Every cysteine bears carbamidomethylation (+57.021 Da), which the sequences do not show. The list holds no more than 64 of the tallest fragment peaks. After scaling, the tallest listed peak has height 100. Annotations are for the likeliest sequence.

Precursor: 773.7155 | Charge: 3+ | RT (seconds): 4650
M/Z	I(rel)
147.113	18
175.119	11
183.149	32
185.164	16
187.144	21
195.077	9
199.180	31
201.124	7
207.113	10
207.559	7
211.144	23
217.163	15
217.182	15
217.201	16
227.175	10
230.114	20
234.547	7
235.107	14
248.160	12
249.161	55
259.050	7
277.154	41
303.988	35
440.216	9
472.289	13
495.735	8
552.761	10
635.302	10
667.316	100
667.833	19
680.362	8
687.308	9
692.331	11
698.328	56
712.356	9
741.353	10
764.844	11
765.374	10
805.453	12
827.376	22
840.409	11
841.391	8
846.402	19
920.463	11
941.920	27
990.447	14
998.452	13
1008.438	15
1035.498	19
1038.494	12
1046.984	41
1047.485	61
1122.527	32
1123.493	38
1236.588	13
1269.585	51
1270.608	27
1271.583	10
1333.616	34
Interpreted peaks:
147.113 y1
199.180 a2
227.175 b2
248.160 y2
698.328 y17³⁺
712.356 y6
827.376 y7
941.920 y15²⁺
990.447 y8
998.452 y16²⁺
1046.984 y17²⁺
1047.485 y17²⁺ iso1
Possible identities:
#1 LLPLNDCRYALYDATYETK (0.90)
PTMs: only the fixed ones | Formula: C104H159N25O33S | Theoretical neutral mass: 2318.1253 Da | Share of listed intensity explained: 26% | Bonds covered: 8 of 18 | From protein: Cofilin-2 (CFL2, Q148F1) | Species: Bos taurus | Observed mass: 2318.125 Da | Order taken from the database: N5-L11, A14-E17

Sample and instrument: Species: Bos taurus. Sample conditions: material: hypothalamic arcuate nucleus. Enzyme used for proteolysis: trypsin. Spectra were recorded on Q Exactive HF using HCD fragmentation.